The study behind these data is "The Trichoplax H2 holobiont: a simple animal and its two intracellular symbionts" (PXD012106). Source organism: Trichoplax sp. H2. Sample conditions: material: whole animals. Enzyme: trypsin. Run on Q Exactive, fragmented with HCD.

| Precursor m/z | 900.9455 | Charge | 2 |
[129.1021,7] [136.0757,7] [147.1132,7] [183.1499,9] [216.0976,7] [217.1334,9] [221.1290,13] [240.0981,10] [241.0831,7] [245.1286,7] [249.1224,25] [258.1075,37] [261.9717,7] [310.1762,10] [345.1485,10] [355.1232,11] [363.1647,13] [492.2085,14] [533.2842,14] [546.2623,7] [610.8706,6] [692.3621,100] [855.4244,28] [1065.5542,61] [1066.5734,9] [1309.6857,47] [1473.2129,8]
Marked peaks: 147.1132 is y1 +K, 310.1762 is y2 +Y, 692.3621 is y6, 855.4244 is y7 +Y, 1065.5542 is y9 +PL, 533.2842 is y9++, 1309.6857 is y11 +PF, 363.1647 is b3 +FSQ, 492.2085 is b4 +E, 129.1021 is y1-H2O, 216.0976 is int SQ, 217.1334 is int PF-CO, 240.0981 is int QE-H2O, 245.1286 is int PF, 258.1075 is int QE, 136.0757 is Imm-Y
Best candidate: FSQEPFPLYPGEVYK (near certain, 99%)
Molecular formula: C88H121N17O24
Theoretical neutral mass: 1799.8770 Da
Precursor mass error: -0.3 ppm
Bonds covered: 7 of 14
Protein: Major vault protein (TRIADDRAFT_64160, B3S4E2)
Residues: 100-114
Measured neutral mass: 1799.876 Da
Residues the ladder does not order: F1-Q3, P5-F6, P7-L8, P10-V13